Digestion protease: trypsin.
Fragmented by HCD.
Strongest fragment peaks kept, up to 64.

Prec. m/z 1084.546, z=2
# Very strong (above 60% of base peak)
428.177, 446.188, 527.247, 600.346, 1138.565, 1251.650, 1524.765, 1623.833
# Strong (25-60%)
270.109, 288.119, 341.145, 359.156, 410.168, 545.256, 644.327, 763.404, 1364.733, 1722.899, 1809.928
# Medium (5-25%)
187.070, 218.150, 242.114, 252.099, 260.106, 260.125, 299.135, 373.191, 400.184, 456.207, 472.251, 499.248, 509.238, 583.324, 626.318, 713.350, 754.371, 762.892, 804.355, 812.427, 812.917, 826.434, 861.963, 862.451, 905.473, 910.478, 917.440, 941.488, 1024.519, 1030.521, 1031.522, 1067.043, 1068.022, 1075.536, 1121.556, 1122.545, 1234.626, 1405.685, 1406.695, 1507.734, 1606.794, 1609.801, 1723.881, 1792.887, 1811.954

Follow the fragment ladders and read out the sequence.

Precursor: m/z 1084.546; charge: 2+; neutral mass: 2167.077 Da.

y series, read from the C-terminus, starting from water plus a proton (19.018):
y2 218.150: +199.132 = possibly A + K (order not shown)
y? 600.346: +382.196 = an unresolved gap
y? 763.404: +163.058 = Y
y? 910.478: +147.074 = F
y? 1024.519: +114.041 = N
y? 1138.565: +114.046 = N
y? 1251.650: +113.085 = L/I
y? 1364.733: +113.083 = L/I
y? 1524.765: +160.032 = C(+57.02)
y? 1623.833: +99.068 = V
y? 1722.899: +99.066 = V
y? 1809.928: +87.029 = S
Intact peptide (MH+) less the final y ion: 358.16 = an unresolved gap

For the b series, read from the N-terminus and start from a proton (1.007):
b? 187.070: +186.063 = possibly W, or A + D, or E + G (order not shown)
b? 288.119: +101.049 = T
b? 359.156: +71.037 = A
b? 446.188: +87.032 = S
b? 545.256: +99.068 = V
b? 644.327: +99.071 = V
b? 804.355: +160.028 = C(+57.02)
b? 917.440: +113.085 = L/I
b? 1030.521: +113.081 = L/I
b? 1405.685: +375.164 = an unresolved gap

So far the sequence reads (186.063 Da)TASVVC(cam)LLNNFY(382.196 Da)(199.132 Da), with masses in place of the unread parts. Leu and Ile weigh the same, so both are written L.

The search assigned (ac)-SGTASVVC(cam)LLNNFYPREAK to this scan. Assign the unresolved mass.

186.063 = (ac)-SG (calculated 186.064)
382.196 = PRE (calculated 382.196)
199.132 = AK (calculated 199.132)
The peptide's calculated mass is 2167.073 Da.

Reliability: 0.99
Ions assigned: 1623.833 y13, 1524.765 y12, 527.247 b6-H2O, 428.177 b5-H2O, 600.346 y5, 446.188 b5, 1138.565 y9, 1251.650 y10, 288.119 b3, 1364.733 y11, 359.156 b4, 763.404 y6, 341.145 b4-H2O, 545.256 b6, 1809.928 y15, 644.327 b7, 270.109 b3-H2O, 1722.899 y14, 1024.519 y8, 1075.536 precursor-H2O++, 804.355 b8, 812.427 y13++, 910.478 y7, 1507.734 y12-NH3, 762.892 y12++, 905.473 y15++, 1606.794 y13-NH3, 1406.695 b13 13C, 1405.685 b13, 861.963 y14++, 917.440 b9, 260.125 a3, 218.150 y2, 1031.522 b10 13C, 1030.521 b10, 1234.626 y10-NH3, 187.070 b2, 583.324 y5-NH3, 260.106 internal VC(cam), 373.191 internal VC(cam)L, 754.371 y12-NH3++